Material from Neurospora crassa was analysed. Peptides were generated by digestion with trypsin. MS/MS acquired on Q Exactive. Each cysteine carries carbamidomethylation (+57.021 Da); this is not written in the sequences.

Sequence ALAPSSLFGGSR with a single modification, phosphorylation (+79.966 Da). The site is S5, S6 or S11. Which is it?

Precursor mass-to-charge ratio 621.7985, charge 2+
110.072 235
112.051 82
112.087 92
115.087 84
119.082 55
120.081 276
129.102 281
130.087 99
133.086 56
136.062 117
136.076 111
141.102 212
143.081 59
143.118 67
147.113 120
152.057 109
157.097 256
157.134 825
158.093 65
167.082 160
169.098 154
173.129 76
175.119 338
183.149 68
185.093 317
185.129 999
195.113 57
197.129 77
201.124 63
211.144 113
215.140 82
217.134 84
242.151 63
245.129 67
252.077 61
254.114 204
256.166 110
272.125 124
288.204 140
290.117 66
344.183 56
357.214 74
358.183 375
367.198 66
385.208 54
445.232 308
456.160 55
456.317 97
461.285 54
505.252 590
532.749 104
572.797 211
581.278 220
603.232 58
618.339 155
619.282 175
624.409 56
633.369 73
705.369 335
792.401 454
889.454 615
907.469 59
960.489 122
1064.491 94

Site = S11; peptide = ALAPSSLFGGS[Phospho]R. On the basis of y4 at 456.160 and y5 at 603.232, the site that fits is S11, not S6. When tested against y4 at 456.160 and y5 at 603.232, the placement at S11 holds and the placement at S5 does not.

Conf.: very high, 99%
Peak assignments: 175.119 is y1, 456.160 is y4, 603.232 is y5, 185.129 is b2, 256.166 is b3, 158.093 is y1-17, 358.183 is y4-98, 505.252 is y5-98, 618.339 is y6-98, 705.369 is y7-98, 792.401 is y8-98, 889.454 is y9-98, 445.232 is y9-98^2, 960.489 is y10-98, 157.134 is a2, 141.102 is internal AP-28, 157.097 is internal PS-28, 167.082 is internal PS-18, 169.098 is internal AP, 173.129 is internal SL-28, 185.093 is internal PS, 201.124 is internal SL, 254.114 is internal PSS-18, 272.125 is internal PSS, 385.208 is internal PSSL, 112.087 is immonium R-17, 120.081 is immonium F